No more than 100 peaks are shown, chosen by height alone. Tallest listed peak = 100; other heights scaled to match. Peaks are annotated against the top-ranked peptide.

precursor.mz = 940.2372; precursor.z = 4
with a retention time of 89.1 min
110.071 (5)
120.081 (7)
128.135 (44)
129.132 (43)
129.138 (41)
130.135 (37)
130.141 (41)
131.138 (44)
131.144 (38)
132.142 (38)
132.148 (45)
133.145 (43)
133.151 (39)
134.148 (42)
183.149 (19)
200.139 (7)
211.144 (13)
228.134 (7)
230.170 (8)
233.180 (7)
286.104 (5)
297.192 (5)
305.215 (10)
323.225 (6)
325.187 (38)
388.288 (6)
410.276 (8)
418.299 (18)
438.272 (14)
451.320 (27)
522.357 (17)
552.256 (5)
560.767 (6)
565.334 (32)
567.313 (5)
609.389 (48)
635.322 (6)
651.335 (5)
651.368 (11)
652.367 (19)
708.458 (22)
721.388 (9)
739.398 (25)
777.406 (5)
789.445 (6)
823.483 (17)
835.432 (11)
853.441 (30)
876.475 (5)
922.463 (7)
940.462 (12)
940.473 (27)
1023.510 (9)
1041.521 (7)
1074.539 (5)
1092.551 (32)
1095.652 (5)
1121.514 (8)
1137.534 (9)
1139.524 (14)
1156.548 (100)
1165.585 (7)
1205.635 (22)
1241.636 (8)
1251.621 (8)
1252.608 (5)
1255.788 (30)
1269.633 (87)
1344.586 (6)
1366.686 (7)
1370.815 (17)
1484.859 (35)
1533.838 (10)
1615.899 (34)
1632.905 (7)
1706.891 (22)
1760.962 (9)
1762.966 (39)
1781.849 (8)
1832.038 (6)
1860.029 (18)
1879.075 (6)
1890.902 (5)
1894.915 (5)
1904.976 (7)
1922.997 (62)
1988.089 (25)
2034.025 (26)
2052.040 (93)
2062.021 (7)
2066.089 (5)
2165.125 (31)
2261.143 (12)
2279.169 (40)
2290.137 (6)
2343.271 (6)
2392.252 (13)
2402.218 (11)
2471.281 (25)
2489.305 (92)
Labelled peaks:
b(8)+: 1156.548
y(12)+: 2052.040
y(16)+: 2489.305
b(9)+: 1269.633
y(11)+: 1922.997
y(3)+: 609.389
reporter ion: 132.148
reporter ion: 128.135
reporter ion: 131.138
reporter ion: 133.145
reporter ion: 129.132
reporter ion: 134.148
reporter ion: 129.138
reporter ion: 130.141
y(14)+: 2279.169
reporter ion: 133.151
y(10)+: 1762.966
reporter ion: 132.142
reporter ion: 131.144
int PLN: 325.187
reporter ion: 130.135
y(8)+: 1484.859
y(9)+: 1615.899
b(8)-CH4SO+: 1092.551
b(2)+: 565.334
y(13)+: 2165.125
y(6)+: 1255.788
b(5)+: 853.441
y(1)+: 451.320
y(12)-H2O+: 2034.025
b(4)+: 739.398
y(16)-H2O+: 2471.281
y(4)+: 708.458
b(13)+: 1706.891
b(9)-CH4SO+: 1205.635
b(3)+: 652.367
int LP-CO: 183.149
b(1)+: 418.299
y(5)+: 823.483
y(2)+: 522.357
y(7)+: 1370.815
b(8)-NH3+: 1139.524
int LPLN: 438.272
int LP: 211.144
y(15)+: 2392.252
y(14)-H2O+: 2261.143
b(5)-H2O+: 835.432
cleaved tag: 305.215
b(4)-H2O+: 721.388
b(7)-H2O+: 1023.510
a(9)+: 1241.636
b(9)-H2O+: 1251.621
b(6)-H2O+: 922.463
int LN-CO: 200.139
b(7)+: 1041.521
b(10)+: 1366.686
int LN: 228.134
y(11)-H2O+: 1904.976
imm(F): 120.081
b(5)-CH4SO+: 789.445
int PLNIE: 567.313
b(6)-CH4SO+: 876.475
int NDK(tmtpro)D: 777.406
b(9)-NH3+: 1252.608
Sequence: (tmtpro)-LM(ox)SSNSTDLPLNIEC(cam)FMNDK(tmtpro)DVSAK(tmtpro)
Match confidence: 0.99
Alternative assignments: none in contention
PTMs: a TMTpro tag on the N-terminus, oxidation on M2, carbamidomethylation on C15, a TMTpro tag on K20 and a TMTpro tag on K25 | Chemical formula: C142[13C]21H268N34[15N]6O53S3 | Theoretical neutral mass: 3756.9194 Da | Precursor mass error: +0.1 ppm | Matched intensity: 86% | Bond coverage: 23 of 24 | From protein: Heat shock protein 105 kDa (Hsph1, Q66HA8) | Residues: 276-300 | Species: Rattus norvegicus | Neutral mass: 3756.920 Da | Order not shown by the fragments: S6-T7

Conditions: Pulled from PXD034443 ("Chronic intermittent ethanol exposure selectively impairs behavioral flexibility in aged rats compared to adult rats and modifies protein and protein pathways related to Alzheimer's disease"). The sample material stems from Rattus norvegicus. Recorded for this sample: material: hippocampus; time: aged (70 weeks old at start); tmt mix: ethanol gavage and water gavage rats; fraction: 8. enzyme=trypsin. The peptides were measured on Q Exactive HF.